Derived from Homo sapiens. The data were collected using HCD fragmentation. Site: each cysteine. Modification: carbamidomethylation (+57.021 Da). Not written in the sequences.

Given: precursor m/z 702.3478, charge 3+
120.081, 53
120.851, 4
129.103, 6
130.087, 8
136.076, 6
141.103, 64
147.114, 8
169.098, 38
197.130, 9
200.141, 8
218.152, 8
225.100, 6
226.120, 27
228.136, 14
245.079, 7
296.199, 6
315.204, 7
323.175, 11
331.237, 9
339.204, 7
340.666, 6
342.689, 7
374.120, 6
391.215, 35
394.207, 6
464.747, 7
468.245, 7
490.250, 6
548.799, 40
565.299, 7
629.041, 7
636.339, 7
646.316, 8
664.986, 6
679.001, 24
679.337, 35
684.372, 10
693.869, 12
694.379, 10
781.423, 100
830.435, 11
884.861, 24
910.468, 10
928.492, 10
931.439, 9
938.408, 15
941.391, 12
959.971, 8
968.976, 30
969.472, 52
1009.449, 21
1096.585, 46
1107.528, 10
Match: APPQLEDEEPAFPHTDLAK
P(correct): 0.99
Alternatives: none
PTMs: none
Chemical formula: C94H141N23O32
Calculated monoisotopic mass: 2104.0113 Da
Mass error: +4.9 ppm
Intensity explained: 73%
Backbone bonds with an ion: 10 of 18
Protein match: Ubiquitin carboxyl-terminal hydrolase 9X (USP9X, Q93008)
Residues: 56-74
Organism: Homo sapiens
Order taken from the database: A1-P2, P3-Q4, L5-E6, D7-E9, P10-A11, H14-D16
Peak annotations:
| m/z | ion |
|---|---|
| 147.114 | y1 +K |
| 218.152 | y2 +A |
| 331.237 | y3 +L |
| 684.372 | y6 +HTD |
| 342.689 | y6^2 |
| 781.423 | y7 +P |
| 391.215 | y7^2 |
| 928.492 | y8 +F |
| 464.747 | y8^2 |
| 1096.585 | y10 +PA |
| 548.799 | y10^2 |
| 968.976 | y17^2 |
| 646.316 | y17^3 |
| 169.098 | b2 +AP |
| 394.207 | b4 +PQ |
| 636.339 | b6 +LE |
| 1009.449 | b9 +DEE |
| 129.103 | y1-H2O |
| 130.087 | y1-NH3 |
| 200.141 | y2-H2O |
| 959.971 | y17-H2O^2 |
| 141.103 | a2 |
| 226.120 | int(PQ) |
| 245.079 | int(ED) |
| 323.175 | int(PPQ) |
| 339.204 | int(PQL) |
| 374.120 | int(EDE) |
| 468.245 | int(PQLE) |
| 565.299 | int(PPQLE) |
| 120.081 | immonium F |
| 969.472 | y17^2 iso1 |